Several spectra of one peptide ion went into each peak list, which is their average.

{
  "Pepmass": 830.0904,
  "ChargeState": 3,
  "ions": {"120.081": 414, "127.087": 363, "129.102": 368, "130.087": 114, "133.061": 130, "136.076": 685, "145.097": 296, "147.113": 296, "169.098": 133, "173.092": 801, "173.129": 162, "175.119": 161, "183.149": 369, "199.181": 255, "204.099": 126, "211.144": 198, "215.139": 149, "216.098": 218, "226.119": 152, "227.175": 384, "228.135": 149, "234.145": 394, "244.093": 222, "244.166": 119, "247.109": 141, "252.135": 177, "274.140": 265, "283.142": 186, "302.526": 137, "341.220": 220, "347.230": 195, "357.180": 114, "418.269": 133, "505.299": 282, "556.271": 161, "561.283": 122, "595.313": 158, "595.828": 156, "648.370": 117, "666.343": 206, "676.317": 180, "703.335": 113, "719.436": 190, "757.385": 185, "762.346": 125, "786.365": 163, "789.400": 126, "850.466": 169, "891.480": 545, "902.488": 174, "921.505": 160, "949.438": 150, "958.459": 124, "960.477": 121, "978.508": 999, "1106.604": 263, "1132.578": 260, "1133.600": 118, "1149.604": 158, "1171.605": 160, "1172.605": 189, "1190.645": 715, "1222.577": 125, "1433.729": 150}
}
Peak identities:
| m/z | ion |
|---|---|
| 147.113 | y1 +K |
| 234.145 | y2 +S |
| 347.230 | y3 +I |
| 418.269 | y4 +A |
| 505.299 | y5 +S |
| 719.436 | y7 +TL |
| 891.480 | y9 +GD |
| 978.508 | y10 +S |
| 1106.604 | y11 +K |
| 173.092 | b2 +TA |
| 274.140 | b3 +T |
| 129.102 | y1-H2O |
| 130.087 | y1-NH3 |
| 958.459 | b10-H2O |
| 145.097 | a2 |
| 169.098 | int(PA) |
| 215.139 | int(TL) |
| 216.098 | int(SQ) |
| 556.271 | int(PATASQ) |
| 120.081 | immonium F |
| 136.076 | immonium Y |
Hits:
  TATPATASQFYT(carb)VKSGDTLSAISK	0.90
Protein: Potassium binding protein Kbp (kbp, P0ADE6)
Protein's organism: Escherichia coli

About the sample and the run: Sample origin: Escherichia coli. These are HCD spectra.